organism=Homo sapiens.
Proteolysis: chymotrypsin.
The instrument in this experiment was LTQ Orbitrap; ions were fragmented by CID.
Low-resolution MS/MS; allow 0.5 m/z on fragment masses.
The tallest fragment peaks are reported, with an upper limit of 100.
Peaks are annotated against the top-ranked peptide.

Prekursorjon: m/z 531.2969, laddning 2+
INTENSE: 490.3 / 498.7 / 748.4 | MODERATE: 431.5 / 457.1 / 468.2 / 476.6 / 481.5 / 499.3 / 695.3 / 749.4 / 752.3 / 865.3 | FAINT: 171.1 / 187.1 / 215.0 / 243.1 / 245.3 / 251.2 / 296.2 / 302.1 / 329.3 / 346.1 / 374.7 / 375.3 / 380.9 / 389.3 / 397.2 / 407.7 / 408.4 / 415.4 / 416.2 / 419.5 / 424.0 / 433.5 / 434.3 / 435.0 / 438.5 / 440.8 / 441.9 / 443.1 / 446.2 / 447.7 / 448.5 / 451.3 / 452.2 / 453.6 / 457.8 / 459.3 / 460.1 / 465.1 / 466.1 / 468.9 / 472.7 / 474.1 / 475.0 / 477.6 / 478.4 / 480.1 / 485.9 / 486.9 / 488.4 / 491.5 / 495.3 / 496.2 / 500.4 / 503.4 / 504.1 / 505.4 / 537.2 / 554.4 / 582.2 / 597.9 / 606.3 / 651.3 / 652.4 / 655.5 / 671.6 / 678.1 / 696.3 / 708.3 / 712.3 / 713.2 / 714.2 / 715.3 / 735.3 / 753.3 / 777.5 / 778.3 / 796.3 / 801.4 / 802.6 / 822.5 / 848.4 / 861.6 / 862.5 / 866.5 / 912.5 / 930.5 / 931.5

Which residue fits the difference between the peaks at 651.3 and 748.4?
The gap equals 97.1 and corresponds to proline (P), which has a residue mass of 97.1.

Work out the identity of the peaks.
- y3, 389.3
- y5, 651.3
- y6, 748.4
- y7, 861.6
- y7^2, 431.5
- b3-H2O, 296.2
- y5 M+1, 652.4
- y6 M+1, 749.4
- y7 M+1, 862.5

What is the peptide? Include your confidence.
LSLPDFKEL (very strong)

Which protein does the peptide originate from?
Apolipoprotein B-100 (APOB, P04114), residues 3315 to 3323.